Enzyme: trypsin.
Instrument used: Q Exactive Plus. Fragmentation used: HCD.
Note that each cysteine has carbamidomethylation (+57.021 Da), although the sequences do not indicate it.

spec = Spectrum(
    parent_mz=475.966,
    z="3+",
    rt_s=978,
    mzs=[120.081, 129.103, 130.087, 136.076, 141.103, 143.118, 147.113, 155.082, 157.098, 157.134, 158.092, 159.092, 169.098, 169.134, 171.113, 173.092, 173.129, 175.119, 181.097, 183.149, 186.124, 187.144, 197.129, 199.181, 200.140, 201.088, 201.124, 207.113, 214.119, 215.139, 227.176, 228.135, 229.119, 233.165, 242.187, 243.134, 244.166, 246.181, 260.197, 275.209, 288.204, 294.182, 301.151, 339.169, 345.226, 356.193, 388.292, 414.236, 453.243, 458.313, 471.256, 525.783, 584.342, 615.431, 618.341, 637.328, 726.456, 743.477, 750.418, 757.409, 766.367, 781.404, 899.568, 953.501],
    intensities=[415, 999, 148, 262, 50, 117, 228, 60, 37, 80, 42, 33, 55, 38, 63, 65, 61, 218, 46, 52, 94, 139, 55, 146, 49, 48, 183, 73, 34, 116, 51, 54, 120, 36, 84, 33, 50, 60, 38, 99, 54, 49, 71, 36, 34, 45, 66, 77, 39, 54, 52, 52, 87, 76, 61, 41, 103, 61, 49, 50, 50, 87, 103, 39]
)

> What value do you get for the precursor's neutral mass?
1424.876 Da, which is the difference m/z − 1.00728 multiplied by 3.

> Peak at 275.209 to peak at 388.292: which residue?
Gap of 113.083 observed, consistent with residue mass 113.084 for leucine or isoleucine (L/I).

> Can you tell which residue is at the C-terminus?
K, lysine.

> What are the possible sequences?
GKDLIGVQNLLKK (high)

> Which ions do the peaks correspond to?
147.113  y1+
275.209  y2+
388.292  y3+
743.477  y6+
899.568  y8+
186.124  b2+
301.151  b3+
414.236  b4+
584.342  b6+
129.103  y1-H2O+
130.087  y1-NH3+
726.456  y6-NH3+
169.098  b2-NH3+
356.193  internal QNL

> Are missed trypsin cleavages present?
2 missed, following K2 and K12.

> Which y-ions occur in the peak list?
y1, y2, y3, y6 and y8.

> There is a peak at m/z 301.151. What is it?
Assignment for m/z 301.151: b3+, i.e. the first 3 residues (GKD), charge 1+.